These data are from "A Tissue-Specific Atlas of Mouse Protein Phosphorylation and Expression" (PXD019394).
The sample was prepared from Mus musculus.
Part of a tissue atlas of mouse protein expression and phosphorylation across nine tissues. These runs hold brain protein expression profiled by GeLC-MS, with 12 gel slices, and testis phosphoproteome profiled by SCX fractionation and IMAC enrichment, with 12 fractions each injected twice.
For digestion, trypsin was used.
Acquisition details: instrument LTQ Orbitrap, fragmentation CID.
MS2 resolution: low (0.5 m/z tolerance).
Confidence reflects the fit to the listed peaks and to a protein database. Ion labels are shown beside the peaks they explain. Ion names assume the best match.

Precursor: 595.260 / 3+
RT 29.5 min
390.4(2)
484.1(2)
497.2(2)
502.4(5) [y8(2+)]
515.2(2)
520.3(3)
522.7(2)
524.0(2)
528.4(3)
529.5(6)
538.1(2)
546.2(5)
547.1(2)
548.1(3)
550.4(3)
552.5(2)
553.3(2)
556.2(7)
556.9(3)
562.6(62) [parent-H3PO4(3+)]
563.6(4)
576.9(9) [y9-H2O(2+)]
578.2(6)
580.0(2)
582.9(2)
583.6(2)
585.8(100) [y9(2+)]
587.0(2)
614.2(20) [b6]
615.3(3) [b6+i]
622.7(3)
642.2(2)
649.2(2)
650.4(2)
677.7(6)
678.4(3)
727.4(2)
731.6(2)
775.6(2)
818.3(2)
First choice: SQDVAIS[Phospho]PQQQQC[Carbamidomethyl]SK [99%]
PTMs: phosphorylation on S7 and carbamidomethylation on C13; Monoisotopic mass: 1782.7608 Da; Explained intensity: 67%; Cleavages seen: 2 of 14; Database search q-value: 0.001; Residues the ladder does not order: S1-I6, P8-K15